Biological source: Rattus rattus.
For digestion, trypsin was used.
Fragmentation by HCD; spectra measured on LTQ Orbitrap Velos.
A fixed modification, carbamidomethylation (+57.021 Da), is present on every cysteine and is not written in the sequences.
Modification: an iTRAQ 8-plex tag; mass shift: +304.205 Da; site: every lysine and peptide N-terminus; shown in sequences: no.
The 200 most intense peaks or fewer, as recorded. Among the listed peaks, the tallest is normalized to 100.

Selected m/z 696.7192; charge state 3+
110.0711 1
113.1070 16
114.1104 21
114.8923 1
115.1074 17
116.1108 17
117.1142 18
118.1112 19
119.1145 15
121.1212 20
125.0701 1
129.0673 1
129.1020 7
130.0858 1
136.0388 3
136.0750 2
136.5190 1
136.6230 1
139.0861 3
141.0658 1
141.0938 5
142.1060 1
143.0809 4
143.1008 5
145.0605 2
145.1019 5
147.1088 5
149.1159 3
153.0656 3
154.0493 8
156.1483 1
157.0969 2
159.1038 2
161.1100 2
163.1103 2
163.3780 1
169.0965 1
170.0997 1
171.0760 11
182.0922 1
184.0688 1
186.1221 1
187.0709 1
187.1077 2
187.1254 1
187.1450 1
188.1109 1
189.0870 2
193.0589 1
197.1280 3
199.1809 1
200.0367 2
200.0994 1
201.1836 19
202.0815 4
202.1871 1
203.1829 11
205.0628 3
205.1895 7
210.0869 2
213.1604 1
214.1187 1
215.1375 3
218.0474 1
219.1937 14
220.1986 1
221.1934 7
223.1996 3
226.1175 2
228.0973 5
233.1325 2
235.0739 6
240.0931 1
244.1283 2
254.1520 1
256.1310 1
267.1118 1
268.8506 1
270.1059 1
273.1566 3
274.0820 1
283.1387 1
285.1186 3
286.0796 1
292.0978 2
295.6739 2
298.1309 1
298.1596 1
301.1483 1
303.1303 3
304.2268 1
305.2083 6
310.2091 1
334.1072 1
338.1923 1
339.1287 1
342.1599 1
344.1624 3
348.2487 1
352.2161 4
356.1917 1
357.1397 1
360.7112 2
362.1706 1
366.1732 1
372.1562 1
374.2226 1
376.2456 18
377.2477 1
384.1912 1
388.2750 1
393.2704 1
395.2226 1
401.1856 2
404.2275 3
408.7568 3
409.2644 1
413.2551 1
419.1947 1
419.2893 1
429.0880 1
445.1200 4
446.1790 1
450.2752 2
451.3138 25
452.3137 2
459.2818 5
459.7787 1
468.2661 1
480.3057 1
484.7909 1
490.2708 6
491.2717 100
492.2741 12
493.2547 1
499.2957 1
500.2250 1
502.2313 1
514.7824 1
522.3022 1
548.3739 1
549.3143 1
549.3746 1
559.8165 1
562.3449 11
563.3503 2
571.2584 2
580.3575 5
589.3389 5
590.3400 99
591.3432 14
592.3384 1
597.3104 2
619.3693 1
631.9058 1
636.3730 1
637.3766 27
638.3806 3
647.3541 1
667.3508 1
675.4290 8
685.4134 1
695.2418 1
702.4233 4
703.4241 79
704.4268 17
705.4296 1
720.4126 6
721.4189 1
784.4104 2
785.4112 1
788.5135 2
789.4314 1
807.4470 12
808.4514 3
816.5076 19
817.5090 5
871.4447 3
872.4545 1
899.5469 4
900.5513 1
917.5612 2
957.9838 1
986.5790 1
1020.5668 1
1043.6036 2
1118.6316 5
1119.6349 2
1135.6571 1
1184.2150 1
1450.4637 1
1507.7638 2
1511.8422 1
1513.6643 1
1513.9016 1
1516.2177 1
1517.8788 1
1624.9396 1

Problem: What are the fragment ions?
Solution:
451.3138 → y1
580.3575 → y2
637.3766 → y3
784.4104 → y4
871.4447 → y5
376.2456 → b1
491.2717 → b2
590.3400 → b3
703.4241 → b4
816.5076 → b5
917.5612 → b6
1118.6316 → b9
619.3693 → y3-H2O
720.4126 → y4-CH4SO
384.1912 → y4-NH3(2+)
807.4470 → y5-CH4SO
1020.5668 → y8-CH4SO
685.4134 → b4-H2O
899.5469 → b6-H2O
986.5790 → b7-H2O
1043.6036 → b8-H2O
348.2487 → a1
562.3449 → a3
675.4290 → a4
788.5135 → a5
129.1020 → int(GV-CO)
145.0605 → int(SG)
157.0969 → int(GV)
169.0965 → int(VS-H2O)
171.0760 → int(TS-H2O)
184.0688 → int(SGG-H2O)
187.0709 → int(GE)
187.1077 → int(VS)
187.1450 → int(IT-CO)
189.0870 → int(TS)
197.1280 → int(IT-H2O)
202.0815 → int(SGG)
205.0628 → int(M(+15.99)G)
213.1604 → int(VI)
214.1187 → int(GGV)
215.1375 → int(IT)
226.1175 → int(GVS-H2O)
235.0739 → int(SM(+15.99))
244.1283 → int(GVS)
274.0820 → int(SM(+15.99)G-H2O)
292.0978 → int(SM(+15.99)G)
301.1483 → int(SGGV)
303.1303 → int(TSGG)
334.1072 → int(M(+15.99)GE)
305.2083 → intact tag
113.1070 → tag reporter
114.1104 → tag reporter
115.1074 → tag reporter
116.1108 → tag reporter
117.1142 → tag reporter
118.1112 → tag reporter
119.1145 → tag reporter
121.1212 → tag reporter
377.2477 → b1+i
452.3137 → y1+i
492.2741 → b2+i
563.3503 → a3+i
591.3432 → b3+i
592.3384 → b3+2i
638.3806 → y3+i
704.4268 → b4+i
705.4296 → b4+2i
721.4189 → y4-CH4SO+i
785.4112 → y4+i
808.4514 → y5-CH4SO+i
817.5090 → b5+i
872.4545 → y5+i
900.5513 → b6-H2O+i
1119.6349 → b9+i

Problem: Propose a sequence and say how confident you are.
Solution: ADVIITSGGVSM(+15.99)GEK
Match confidence: secure
Alternative assignments: none close

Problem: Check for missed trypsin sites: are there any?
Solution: Zero missed sites.